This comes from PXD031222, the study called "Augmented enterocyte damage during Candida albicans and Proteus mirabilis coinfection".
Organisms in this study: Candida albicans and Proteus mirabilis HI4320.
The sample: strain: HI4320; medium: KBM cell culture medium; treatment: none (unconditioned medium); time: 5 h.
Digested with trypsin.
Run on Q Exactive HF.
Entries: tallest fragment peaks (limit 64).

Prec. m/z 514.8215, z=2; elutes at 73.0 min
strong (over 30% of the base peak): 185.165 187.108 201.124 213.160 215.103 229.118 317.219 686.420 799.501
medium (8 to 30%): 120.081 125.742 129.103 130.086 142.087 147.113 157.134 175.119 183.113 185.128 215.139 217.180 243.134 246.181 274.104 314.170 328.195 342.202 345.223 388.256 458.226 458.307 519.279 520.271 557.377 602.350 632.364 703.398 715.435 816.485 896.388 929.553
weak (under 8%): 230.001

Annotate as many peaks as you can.
147.113 is y1 +K; 246.181 is y2 +V; 317.219 is y3 +A; 519.279 is y5 +SD; 632.364 is y6 +I; 703.398 is y7 +A; 816.485 is y8 +L; 213.160 is b2 +VL; 129.103 is y1-H2O; 130.086 is y1-NH3; 185.165 is a2; 274.104 is int(SDA)

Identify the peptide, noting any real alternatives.
VLLAISDAVK - very high
Likely also present: DVVLVDAGLK (2+, m/z 514.80): 215.103 is b2; 314.170 is b3; 388.256 is y4; 602.350 is y6; 715.435 is y7